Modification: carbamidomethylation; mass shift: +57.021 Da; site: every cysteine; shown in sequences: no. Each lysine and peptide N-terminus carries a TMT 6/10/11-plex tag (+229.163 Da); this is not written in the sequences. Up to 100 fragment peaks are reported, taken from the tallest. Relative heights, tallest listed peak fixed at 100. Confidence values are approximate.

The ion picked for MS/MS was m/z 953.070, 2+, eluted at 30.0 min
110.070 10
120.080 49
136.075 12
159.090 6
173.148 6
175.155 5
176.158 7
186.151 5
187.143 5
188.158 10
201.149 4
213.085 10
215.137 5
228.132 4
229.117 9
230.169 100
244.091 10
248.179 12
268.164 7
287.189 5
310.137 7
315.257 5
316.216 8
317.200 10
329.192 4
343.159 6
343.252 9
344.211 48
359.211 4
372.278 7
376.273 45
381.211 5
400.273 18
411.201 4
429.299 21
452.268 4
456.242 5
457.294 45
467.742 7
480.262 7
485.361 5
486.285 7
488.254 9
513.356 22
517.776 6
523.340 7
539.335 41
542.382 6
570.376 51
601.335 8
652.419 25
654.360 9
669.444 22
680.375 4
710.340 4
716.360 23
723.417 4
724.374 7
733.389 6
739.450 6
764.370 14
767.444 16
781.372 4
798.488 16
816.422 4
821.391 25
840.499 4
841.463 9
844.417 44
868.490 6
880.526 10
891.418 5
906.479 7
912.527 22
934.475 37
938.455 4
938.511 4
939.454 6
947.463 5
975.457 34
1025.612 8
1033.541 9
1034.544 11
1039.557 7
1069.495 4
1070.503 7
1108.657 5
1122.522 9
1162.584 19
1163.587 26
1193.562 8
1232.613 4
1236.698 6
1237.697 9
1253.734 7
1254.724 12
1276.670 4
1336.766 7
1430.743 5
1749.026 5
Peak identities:
* 376.273 = y1 +K
* 539.335 = y2 +Y
* 652.419 = y3 +I
* 767.444 = y4 +D
* 880.526 = y5 +I
* 1236.698 = y8 +ENI
* 344.211 = b1 +N
* 457.294 = b2 +L
* 570.376 = b3 +L
* 669.444 = b4 +V
* 798.488 = b5 +E
* 912.527 = b6 +N
* 1025.612 = b7 +I
* 316.216 = a1
* 429.299 = a2
* 542.382 = a3
* 343.159 = internal VEN
* 456.242 = internal LVEN
* 136.075 = imm Y
* 230.169 = intact tag
* 1237.697 = y8 M+1
Best hit: NLLVENIIDIYK
Reliability: 0.99
Formula: C83[13C]8H151N17[15N]2O24; Monoisotopic mass: 1904.1388 Da; Matched intensity: 41%; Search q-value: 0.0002; Observed mass: 1904.125 Da; Residues whose order the peaks leave open: none
Probably mixed in: EEIDQMFAAFPPDVTGNLDYK (3+), giving b2 488.254, b3 601.335, y3 654.360, b4 716.360, b5 844.417, y6 938.511, b6 975.457, y7 1039.557, b7 1122.522, b8 1193.562

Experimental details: Peptides were produced with trypsin as the protease. The peptide ions were fragmented by HCD.